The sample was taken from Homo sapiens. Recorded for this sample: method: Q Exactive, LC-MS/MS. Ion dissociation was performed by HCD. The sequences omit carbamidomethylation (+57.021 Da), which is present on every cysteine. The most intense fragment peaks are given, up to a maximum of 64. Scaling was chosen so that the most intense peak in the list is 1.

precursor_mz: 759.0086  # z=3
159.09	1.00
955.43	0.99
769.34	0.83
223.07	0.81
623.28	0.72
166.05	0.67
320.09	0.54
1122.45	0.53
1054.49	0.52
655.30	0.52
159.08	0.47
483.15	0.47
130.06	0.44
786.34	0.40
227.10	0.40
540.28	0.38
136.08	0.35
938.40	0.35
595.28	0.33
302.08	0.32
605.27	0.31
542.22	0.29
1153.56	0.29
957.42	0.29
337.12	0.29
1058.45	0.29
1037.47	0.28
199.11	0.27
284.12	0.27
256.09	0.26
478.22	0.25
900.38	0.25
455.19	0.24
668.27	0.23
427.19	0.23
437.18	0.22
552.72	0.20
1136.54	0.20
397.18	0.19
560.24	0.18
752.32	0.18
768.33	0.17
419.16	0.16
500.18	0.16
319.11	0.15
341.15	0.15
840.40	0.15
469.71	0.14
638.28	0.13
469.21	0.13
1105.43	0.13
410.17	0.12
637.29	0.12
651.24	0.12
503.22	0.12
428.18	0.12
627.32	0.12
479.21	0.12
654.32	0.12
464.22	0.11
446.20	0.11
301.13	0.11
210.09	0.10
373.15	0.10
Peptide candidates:
  DPSQNINWVVPEGGGGPAYNGM[+15.9949] (prob. 0.99)
Modifications: oxidation on M22
Elemental formula: C98H143N27O34S
Mass error: +1.2 ppm
Share of listed intensity explained: 70%
Bonds covered: 12 of 21
From protein: Electron transfer flavoprotein-ubiquinone oxidoreductase, mitochondrial (ETFDH, Q16134)
Observed mass: 2274.004 Da
Residues the ladder does not order: D1-Q4, P11-G16, P17-A18
Explained peaks: y1 at 166.05 | y2 at 223.07 | y3 at 337.12 | y4 at 500.18 | y6 at 668.27 | y12 at 1122.45 | b4 at 428.18 | b5 at 542.22 | b6 at 655.30 | b7 at 769.34 | b8 at 955.43 | b9 at 1054.49 | b10 at 1153.56 | y2-CH4SO at 159.08 | y3-H2O at 319.11 | y3-NH3 at 320.09 | y4-NH3 at 483.15 | y6-NH3 at 651.24 | y12-CH4SO at 1058.45 | b4-H2O at 410.17 | b6-H2O at 637.29 | b6-NH3 at 638.28 | b7-NH3 at 752.32 | b8-NH3 at 938.40 | b9-NH3 at 1037.47 | b10-NH3 at 1136.54 | internal PE-CO at 199.11 | internal PE at 227.10 | internal PEG at 284.12 | internal NW at 301.13 | internal PEGG at 341.15 | internal PSQN at 427.19 | internal PAYN at 446.20 | internal PEGGGG at 455.19 | internal PAYNG at 503.22 | internal PSQNI at 540.28 | internal PSQNIN at 654.32 | imm(Y) at 136.08 | imm(W) at 159.09